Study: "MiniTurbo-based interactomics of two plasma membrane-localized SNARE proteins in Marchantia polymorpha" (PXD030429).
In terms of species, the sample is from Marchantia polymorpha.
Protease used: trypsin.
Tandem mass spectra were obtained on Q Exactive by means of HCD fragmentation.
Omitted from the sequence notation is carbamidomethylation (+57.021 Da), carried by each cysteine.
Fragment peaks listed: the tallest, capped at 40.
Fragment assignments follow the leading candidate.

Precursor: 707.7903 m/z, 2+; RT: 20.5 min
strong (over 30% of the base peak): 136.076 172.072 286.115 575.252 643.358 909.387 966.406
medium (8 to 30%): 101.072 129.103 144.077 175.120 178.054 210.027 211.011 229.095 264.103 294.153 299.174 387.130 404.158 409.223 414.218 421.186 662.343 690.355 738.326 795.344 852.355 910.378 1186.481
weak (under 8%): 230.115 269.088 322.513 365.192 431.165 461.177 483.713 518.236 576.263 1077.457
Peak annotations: y12 (966.41); immonium Y (136.08); y7 (575.25); b4 (286.12); b2 (172.07); y11 (909.39); y10 (852.36); b3 (229.10); y1 (175.12); y8 (738.33); y14 (1186.48); y9 (795.34); a2 (144.08); y6 (518.24); b4-NH3 (269.09); b5-H2O (431.17); y12++ (483.71)
ID: NGGGYGGGGYGGGGGDR
How sure: almost certain, 99%
Runners-up: -
Error: +0.2 ppm
Explained intensity: 63%
Cleavages seen: 11 of 16
Precursor neutral mass: 1413.566 Da